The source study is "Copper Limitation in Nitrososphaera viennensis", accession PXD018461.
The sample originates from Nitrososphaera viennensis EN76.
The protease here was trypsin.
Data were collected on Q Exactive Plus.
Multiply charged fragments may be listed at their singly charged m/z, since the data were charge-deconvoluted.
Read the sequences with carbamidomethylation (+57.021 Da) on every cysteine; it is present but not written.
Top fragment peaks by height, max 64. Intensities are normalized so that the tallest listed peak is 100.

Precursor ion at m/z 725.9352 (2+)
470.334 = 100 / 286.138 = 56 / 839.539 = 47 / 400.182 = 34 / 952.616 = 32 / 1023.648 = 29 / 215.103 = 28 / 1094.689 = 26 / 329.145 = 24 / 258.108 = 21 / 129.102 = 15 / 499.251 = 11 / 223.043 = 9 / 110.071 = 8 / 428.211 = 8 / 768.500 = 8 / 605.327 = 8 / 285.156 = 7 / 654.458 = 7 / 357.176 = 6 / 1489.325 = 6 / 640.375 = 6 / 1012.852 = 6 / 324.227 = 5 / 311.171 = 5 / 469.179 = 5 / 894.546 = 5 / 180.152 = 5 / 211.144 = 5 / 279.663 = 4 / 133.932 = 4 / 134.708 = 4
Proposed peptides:
- VDAAAAIANALPLLK	99%
Elemental formula: C66H115N17O19 | Intensity explained: 80% | Cleavages seen: 9 of 14 | Source protein: tRNA pseudouridine(55) synthase (NVIE_016120, A0A060HH03) | Residues: 2-16 | Organism: Nitrososphaera viennensis | Neutral mass: 1449.856 Da | Order taken from the database: V1-D2, A10-L11, P12-K15
Peak labels:
ion	m/z
y1-H2O	129.102
LP internal	211.144
b2	215.103
DAA internal	258.108
AAAA internal	285.156
b3	286.138
LPL internal	324.227
DAAA internal	329.145
b4	357.176
b5	428.211
y4	470.334
b6	499.251
y6	654.458
y7	768.500
y8	839.539
y9	952.616
y10	1023.648
y11	1094.689